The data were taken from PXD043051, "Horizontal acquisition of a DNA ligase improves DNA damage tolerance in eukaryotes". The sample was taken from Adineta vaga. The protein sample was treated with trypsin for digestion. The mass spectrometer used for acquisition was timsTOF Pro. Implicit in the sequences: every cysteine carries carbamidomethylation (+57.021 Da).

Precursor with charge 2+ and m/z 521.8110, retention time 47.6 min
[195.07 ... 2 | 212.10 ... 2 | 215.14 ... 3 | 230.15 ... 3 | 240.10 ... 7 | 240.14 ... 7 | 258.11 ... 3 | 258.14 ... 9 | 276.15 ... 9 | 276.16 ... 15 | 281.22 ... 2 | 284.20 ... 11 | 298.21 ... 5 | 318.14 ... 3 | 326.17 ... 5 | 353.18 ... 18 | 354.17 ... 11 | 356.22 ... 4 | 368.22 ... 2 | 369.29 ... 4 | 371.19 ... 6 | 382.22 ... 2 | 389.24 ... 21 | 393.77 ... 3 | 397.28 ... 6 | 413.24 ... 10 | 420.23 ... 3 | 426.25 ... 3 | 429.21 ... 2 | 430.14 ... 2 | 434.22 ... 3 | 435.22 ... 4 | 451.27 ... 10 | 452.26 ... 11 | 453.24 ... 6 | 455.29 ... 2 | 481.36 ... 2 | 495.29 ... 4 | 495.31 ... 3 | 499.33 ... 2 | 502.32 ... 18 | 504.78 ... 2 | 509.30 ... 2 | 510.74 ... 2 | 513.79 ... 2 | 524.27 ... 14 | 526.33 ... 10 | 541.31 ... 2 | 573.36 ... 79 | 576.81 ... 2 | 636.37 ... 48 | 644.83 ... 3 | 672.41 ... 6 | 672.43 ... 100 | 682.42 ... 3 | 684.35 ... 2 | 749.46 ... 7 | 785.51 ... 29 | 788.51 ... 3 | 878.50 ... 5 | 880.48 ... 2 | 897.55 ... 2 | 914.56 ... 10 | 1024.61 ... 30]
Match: QEIVALIEK 0.99
PTMs: none
Share of listed intensity explained: 73%
Cleavages seen: 7 of 8
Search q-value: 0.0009
Protein match: Lysosomal Pro-X carboxypeptidase (XAT740_LOCUS22542, A0A814UZ21)
Residues: 474-482
Peak labels:
276.16 → y2
389.24 → y3
502.32 → y4
573.36 → y5
672.43 → y6
785.51 → y7
914.56 → y8
258.11 → b2
371.19 → b3
541.31 → b5
258.14 → y2-H2O
240.10 → b2-H2O
353.18 → b3-H2O
354.17 → b3-NH3
452.26 → b4-H2O
453.24 → b4-NH3
524.27 → b5-NH3
636.37 → b6-H2O
749.46 → b7-H2O
878.50 → b8-H2O
284.20 → int(IVA)
356.22 → int(LIE)
397.28 → int(IVAL)
413.24 → int(EIVA)